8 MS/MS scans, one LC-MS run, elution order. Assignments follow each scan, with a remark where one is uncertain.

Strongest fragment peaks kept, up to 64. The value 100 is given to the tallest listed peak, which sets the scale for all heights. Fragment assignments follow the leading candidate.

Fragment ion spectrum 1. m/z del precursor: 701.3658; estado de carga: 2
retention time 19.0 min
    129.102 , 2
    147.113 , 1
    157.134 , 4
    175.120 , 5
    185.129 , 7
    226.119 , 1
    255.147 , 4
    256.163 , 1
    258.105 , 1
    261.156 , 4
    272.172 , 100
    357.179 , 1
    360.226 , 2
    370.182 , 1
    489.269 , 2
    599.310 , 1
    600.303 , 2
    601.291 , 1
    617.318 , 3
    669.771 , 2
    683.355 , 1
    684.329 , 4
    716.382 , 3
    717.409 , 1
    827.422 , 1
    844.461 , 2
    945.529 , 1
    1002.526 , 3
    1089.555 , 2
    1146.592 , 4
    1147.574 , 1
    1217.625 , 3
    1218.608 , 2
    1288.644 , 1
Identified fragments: y1-H2O (129.102), y1 (147.113), a2 (157.134), b2 (185.129), b3 (256.163), y2 (261.156), int VQE (357.179), y3 (360.226), y4 (489.269), y5-H2O (599.310), y5-NH3 (600.303), y5 (617.318), y6 (716.382), y7-NH3 (827.422), y7 (844.461), y9 (1002.526), y10 (1089.555), y11 (1146.592), y12 (1217.625), y13 (1288.644)
Top candidate: IAAGSGTQVQEVNK
P(correct): 0.90
Could also be: none found
Calculated monoisotopic mass: 1400.7260 Da | Bond coverage: 12 of 13 | Measured neutral mass: 1400.717 Da

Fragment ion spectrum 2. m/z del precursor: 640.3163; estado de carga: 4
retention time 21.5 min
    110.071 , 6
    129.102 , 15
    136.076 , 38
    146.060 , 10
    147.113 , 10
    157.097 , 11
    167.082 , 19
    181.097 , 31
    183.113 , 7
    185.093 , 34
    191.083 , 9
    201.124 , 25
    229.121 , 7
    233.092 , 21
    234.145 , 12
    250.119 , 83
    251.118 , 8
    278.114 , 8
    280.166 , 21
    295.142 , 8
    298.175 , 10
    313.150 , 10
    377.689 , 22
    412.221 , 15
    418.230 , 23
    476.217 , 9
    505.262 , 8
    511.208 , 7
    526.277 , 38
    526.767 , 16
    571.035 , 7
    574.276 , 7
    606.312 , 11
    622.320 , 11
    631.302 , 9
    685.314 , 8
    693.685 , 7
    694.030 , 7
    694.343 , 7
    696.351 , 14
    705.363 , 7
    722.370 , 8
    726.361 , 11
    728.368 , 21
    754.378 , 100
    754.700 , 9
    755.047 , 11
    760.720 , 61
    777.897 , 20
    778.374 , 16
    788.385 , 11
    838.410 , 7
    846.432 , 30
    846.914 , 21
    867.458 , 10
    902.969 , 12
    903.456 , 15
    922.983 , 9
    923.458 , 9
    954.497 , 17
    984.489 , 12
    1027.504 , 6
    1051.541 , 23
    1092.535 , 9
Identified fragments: immonium H (110.071), y1-H2O (129.102), immonium Y (136.076), y1 (147.113), y2 (234.145), a2 (250.119), b2 (278.114), y6-NH3(2+) (295.142), int PSQ (313.150), y4 (418.230), int YPSQ (476.217), y5 (505.262), y6 (606.312), y14(2+) (696.351), int PSQYLH (726.361), y20(3+) (728.368), y21(3+) (760.720), y15(2+) (777.897), y16(2+) (846.432), y17(2+) (902.969), y18(2+) (984.489), y11 (1027.504)
Top candidate: NYPSQYLHYHRAGHGAVTSPSSK via the M+1 peak
P(correct): 0.98
Could also be: none found
Calculated monoisotopic mass: 2556.2258 Da | Bond coverage: 13 of 22 | Measured neutral mass: 2557.236 Da (M+1 peak)

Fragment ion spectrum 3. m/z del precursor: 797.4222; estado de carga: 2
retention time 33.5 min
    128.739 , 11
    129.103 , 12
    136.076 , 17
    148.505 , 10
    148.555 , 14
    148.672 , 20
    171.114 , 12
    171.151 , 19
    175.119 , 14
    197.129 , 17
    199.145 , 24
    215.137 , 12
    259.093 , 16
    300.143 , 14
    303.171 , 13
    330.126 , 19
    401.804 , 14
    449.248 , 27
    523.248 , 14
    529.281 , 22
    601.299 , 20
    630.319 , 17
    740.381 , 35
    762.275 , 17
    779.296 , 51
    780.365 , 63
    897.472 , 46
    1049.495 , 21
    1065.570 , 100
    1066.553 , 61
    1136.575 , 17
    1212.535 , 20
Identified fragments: a2 (171.151), y1 (175.119), b2 (199.145), y8(2+) (449.248), y4 (529.281), y5 (630.319), y8 (897.472), y10 (1065.570)
Top candidate: VVEEAPAPGITPEQR via the M+1 peak
P(correct): 0.90
Could also be: none found
Calculated monoisotopic mass: 1591.8206 Da | Bond coverage: 6 of 14 | Measured neutral mass: 1592.830 Da (M+1 peak)

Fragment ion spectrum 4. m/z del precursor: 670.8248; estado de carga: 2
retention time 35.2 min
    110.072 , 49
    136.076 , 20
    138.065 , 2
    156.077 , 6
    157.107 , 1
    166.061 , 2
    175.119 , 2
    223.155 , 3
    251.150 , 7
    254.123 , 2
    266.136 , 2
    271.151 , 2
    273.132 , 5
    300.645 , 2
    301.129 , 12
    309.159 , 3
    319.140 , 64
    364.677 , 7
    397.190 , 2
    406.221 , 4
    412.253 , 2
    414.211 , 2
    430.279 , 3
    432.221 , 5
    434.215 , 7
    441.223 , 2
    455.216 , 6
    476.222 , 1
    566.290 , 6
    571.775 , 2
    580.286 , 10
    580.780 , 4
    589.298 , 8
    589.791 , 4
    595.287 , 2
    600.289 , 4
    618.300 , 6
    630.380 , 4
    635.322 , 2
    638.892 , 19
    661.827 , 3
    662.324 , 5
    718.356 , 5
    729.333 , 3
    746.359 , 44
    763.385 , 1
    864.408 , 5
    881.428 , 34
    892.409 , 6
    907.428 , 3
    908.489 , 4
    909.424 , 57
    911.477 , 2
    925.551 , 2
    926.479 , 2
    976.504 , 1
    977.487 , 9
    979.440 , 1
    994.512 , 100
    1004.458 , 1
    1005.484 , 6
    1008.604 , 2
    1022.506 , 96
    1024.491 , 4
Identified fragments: immonium H (110.072), immonium Y (136.076), int LH-CO (223.155), int LH (251.150), b2-NH3 (254.123), b2 (271.151), b5-H2O(2+) (300.645), y2-H2O (301.129), y2 (319.140), b6-H2O(2+) (364.677), a3 (406.221), y3-H2O (414.211), y3 (432.221), b3 (434.215), b7(2+) (455.216), b9-NH3(2+) (571.775), b9(2+) (580.286), int PSQYL (589.298), y4 (595.287), b5-H2O (600.289), b5 (618.300), b6-NH3 (729.333), b6 (746.359), a7 (881.428), y7 (907.428), b7 (909.424), a8 (994.512), b8-NH3 (1005.484), b8 (1022.506)
Top candidate: RNYPSQYLHY
P(correct): 0.99
Could also be: none found
Calculated monoisotopic mass: 1339.6309 Da | Bond coverage: 7 of 9 | Measured neutral mass: 1339.635 Da

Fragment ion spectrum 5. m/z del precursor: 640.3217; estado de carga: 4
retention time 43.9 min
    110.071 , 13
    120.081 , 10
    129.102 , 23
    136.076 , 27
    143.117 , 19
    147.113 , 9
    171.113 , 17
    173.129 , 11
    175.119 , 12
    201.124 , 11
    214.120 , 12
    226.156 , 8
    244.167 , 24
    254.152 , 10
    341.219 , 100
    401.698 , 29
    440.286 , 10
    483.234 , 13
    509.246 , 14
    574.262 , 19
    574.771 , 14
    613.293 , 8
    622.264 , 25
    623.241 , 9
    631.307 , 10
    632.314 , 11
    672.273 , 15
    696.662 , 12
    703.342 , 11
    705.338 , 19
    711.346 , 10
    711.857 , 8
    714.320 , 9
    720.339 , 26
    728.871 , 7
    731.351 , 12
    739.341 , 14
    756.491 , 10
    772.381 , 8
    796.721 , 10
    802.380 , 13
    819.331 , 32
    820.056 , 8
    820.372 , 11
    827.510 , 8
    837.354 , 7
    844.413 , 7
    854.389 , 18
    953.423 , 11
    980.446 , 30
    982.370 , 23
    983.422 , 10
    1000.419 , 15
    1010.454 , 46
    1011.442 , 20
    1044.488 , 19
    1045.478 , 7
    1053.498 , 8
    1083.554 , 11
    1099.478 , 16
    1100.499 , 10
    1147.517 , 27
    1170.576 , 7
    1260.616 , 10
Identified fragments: immonium H (110.071), immonium Y (136.076), a2 (143.117), b2 (171.113), y1 (175.119), y4 (509.246), y10(2+) (574.262), y19(3+) (696.662), y13-NH3(2+) (720.339), y13(2+) (728.871), y6 (739.341), y14(2+) (772.381), y23(3+) (820.056), y8 (953.423), y18(2+) (980.446), y9 (1010.454), y19(2+) (1044.488), y10 (1147.517), y11 (1260.616)
Top candidate: VASIVKGEDDSPVLHGVDTEGYNR via the M+1 peak
P(correct): 0.99
Could also be: none found
Calculated monoisotopic mass: 2556.2456 Da | Bond coverage: 13 of 23 | Measured neutral mass: 2557.258 Da (M+1 peak)

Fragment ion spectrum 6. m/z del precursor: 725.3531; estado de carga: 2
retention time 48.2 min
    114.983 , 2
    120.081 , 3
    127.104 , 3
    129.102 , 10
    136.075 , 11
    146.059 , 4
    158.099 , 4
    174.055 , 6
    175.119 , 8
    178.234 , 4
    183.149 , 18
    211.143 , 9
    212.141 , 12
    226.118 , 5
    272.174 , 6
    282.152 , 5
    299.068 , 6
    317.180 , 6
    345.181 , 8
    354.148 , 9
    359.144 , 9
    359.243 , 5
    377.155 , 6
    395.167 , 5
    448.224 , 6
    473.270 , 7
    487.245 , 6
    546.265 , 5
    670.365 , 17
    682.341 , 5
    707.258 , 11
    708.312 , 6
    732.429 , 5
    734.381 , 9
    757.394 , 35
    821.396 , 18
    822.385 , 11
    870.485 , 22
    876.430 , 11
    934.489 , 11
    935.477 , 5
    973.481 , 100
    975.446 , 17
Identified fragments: y1 (175.119), y2 (272.174), int STGV (345.181), b4-H2O (359.144), b4 (377.155), y9(2+) (487.245), y8 (876.430), y9 (973.481)
Top candidate: MSTGVPGSSMELPR via the M+1 peak
P(correct): 0.80
Could also be: none found
Measured neutral mass: 1448.692 Da (M+1 peak)

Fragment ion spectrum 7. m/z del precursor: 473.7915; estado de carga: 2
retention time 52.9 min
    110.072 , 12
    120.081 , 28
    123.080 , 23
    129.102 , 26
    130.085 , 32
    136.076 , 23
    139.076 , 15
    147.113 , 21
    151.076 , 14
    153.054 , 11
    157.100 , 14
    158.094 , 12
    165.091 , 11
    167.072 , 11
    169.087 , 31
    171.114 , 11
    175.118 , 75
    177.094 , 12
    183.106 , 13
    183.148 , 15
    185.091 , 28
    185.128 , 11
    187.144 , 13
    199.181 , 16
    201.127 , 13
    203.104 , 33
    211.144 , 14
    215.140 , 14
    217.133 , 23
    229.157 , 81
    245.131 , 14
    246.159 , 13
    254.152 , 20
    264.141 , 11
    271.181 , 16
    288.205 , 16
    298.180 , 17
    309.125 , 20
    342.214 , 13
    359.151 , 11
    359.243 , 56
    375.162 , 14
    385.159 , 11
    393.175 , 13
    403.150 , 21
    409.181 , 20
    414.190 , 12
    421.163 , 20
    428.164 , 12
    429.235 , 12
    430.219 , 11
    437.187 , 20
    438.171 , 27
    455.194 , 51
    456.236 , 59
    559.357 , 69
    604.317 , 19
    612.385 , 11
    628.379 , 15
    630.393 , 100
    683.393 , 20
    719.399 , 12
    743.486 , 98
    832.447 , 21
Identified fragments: y1-NH3 (158.094), y1 (175.118), b2-H2O (185.091), b2 (203.104), y2 (246.159), y5-H2O(2+) (271.181), b3-H2O (298.180), y3-NH3 (342.214), y3 (359.243), y5 (559.357), y6-H2O (612.385), y6 (630.393), y7 (743.486)
Top candidate: TTLASLIAR via the M+1 peak
P(correct): 0.99
Could also be: none found
Calculated monoisotopic mass: 944.5655 Da | Bond coverage: 6 of 8 | Measured neutral mass: 945.568 Da (M+1 peak)

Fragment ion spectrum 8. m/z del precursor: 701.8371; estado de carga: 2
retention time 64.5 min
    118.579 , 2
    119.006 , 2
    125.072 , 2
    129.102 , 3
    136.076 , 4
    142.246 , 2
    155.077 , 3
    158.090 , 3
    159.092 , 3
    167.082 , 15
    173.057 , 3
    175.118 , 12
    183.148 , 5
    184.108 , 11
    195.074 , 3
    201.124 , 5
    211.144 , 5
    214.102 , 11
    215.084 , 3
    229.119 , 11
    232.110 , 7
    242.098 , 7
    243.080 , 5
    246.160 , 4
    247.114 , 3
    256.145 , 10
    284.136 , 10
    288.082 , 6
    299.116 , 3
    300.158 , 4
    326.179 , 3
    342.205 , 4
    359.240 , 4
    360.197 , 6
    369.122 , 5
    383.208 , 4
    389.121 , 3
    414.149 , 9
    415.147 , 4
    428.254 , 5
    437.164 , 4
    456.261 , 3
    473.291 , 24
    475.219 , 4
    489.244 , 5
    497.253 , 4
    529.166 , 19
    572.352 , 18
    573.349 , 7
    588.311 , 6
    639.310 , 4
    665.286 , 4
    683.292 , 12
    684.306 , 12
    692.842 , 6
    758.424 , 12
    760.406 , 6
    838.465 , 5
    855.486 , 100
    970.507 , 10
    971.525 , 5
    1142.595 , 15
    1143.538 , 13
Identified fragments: y1-NH3 (158.090), immonium W (159.092), int GD (173.057), y1 (175.118), a2 (232.110), b2-H2O (242.098), b2-NH3 (243.080), y2 (246.160), int GDD (288.082), b3-H2O (299.116), y3 (359.240), int PWV (383.208), b4-H2O (414.149), y7(2+) (428.254), y4-NH3 (456.261), y4 (473.291), int PWVN (497.253), b5-H2O (529.166), y5 (572.352), y6 (758.424), y7-NH3 (838.465), y7 (855.486), y8 (970.507)
Top candidate: QMGDDPWVNLAR via the M+1 peak
P(correct): 0.99
Could also be: none found
Calculated monoisotopic mass: 1400.6507 Da | Bond coverage: 8 of 11 | Measured neutral mass: 1401.660 Da (M+1 peak)

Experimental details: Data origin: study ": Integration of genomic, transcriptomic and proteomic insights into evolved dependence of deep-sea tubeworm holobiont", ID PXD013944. Trophosome proteins extracted, separated by SDS-PAGE, in-gel trypsin digested; LC-MS/MS on LTQ Orbitrap; Mascot search against host and symbiont databases, emPAI quantitation. Sample conditions: organism: Paraescarpia echinospica with endosymbiont; material: trophosome; setting: deep-sea cold seep. Protein digestion was performed with trypsin. Acquisition instrument: LTQ Orbitrap.